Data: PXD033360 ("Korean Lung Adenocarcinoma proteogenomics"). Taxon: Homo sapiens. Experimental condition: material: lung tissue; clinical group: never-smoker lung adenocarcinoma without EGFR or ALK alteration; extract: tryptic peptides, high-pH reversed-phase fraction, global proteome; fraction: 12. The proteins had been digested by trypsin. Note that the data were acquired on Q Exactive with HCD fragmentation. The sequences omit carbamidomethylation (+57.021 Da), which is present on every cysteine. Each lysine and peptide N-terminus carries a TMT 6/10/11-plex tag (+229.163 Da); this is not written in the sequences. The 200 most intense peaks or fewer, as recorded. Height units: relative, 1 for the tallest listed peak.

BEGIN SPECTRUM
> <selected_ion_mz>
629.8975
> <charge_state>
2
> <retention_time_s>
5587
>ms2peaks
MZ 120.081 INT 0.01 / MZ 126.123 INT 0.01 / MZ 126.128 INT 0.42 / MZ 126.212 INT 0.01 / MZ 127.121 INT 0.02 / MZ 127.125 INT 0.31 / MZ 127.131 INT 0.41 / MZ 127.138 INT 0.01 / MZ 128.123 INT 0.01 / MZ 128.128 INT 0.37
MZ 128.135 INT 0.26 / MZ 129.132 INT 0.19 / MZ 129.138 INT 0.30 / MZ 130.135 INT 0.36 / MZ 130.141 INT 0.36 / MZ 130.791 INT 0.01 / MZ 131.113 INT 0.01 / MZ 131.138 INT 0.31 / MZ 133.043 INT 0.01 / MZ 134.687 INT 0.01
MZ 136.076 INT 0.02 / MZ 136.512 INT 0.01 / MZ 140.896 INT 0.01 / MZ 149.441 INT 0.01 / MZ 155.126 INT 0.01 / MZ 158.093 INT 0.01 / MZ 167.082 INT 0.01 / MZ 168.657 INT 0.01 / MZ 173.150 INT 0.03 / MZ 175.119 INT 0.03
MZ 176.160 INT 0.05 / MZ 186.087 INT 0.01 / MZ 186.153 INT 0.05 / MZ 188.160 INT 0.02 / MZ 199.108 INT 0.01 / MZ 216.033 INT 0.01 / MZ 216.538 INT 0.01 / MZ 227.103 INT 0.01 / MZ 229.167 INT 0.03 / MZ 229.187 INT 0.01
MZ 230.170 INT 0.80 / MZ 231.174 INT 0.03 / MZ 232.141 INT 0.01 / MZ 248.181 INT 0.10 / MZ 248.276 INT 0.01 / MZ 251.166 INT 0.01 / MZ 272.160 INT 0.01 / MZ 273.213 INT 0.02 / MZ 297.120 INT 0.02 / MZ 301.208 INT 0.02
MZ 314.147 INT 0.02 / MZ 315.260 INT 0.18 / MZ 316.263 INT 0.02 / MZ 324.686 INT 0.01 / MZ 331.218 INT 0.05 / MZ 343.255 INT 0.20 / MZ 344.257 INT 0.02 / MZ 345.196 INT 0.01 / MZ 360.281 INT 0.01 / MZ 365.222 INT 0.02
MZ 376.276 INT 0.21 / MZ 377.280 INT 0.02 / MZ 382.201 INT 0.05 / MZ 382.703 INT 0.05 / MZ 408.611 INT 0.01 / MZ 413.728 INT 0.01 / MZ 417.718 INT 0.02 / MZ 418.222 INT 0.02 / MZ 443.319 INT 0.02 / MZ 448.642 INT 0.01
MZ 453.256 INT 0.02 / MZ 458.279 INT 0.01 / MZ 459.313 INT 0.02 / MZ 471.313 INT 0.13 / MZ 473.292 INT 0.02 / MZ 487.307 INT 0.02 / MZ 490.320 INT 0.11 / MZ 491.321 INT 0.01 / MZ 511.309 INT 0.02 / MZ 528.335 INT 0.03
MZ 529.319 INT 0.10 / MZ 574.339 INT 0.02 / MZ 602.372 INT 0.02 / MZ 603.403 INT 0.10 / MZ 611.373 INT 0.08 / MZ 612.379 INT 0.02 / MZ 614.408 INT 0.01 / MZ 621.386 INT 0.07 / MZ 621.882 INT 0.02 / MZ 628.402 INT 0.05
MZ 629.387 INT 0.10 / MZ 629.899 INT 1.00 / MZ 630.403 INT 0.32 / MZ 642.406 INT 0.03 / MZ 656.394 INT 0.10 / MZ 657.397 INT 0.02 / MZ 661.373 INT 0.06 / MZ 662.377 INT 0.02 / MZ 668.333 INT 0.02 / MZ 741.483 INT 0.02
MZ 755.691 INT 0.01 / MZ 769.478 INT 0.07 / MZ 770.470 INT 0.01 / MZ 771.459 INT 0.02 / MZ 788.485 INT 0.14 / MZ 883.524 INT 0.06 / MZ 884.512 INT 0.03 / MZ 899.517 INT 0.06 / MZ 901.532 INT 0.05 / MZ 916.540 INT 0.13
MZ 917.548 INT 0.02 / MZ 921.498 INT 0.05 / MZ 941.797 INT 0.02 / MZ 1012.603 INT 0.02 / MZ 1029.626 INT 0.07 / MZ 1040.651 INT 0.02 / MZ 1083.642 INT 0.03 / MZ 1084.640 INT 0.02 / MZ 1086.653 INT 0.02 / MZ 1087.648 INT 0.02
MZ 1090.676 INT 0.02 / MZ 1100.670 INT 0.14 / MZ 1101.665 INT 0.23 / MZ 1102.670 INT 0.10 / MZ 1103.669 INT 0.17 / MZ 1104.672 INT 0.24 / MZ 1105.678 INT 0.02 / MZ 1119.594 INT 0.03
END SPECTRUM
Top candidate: LQGQLNK
Estimated confidence: 99%
Molecular formula: C50[13C]8H101N13[15N]2O15
Calculated mass: 1257.7811 Da
Precursor mass error: -0.5 ppm
Bonds covered: 6 of 6
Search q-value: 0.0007
Neutral mass: 1257.780 Da
Order taken from the database: none
Peak assignments:
376.276  y1
490.320  y2
603.403  y3
788.485  y5
916.540  y6
343.255  b1
471.313  b2
528.335  b3
656.394  b4
769.478  b5
883.524  b6
473.292  y2-NH3
771.459  y5-NH3
899.517  y6-NH3
511.309  b3-NH3
315.260  a1
443.319  a2
628.402  a4
741.483  a5
621.386  precursor-NH3²⁺
629.899  precursor²⁺
314.147  int QGQ
230.170  tag ion
126.123  reporter
126.128  reporter
127.121  reporter
127.125  reporter
127.131  reporter
127.138  reporter
128.123  reporter
128.128  reporter
128.135  reporter
129.132  reporter
129.138  reporter
130.135  reporter
130.141  reporter
131.138  reporter
231.174  tag ion M+1
316.263  a1 M+1
344.257  b1 M+1
377.280  y1 M+1
491.321  y2 M+1
621.882  precursor-NH3²⁺ M+1
630.403  precursor²⁺ M+1
657.397  b4 M+1
917.548  y6 M+1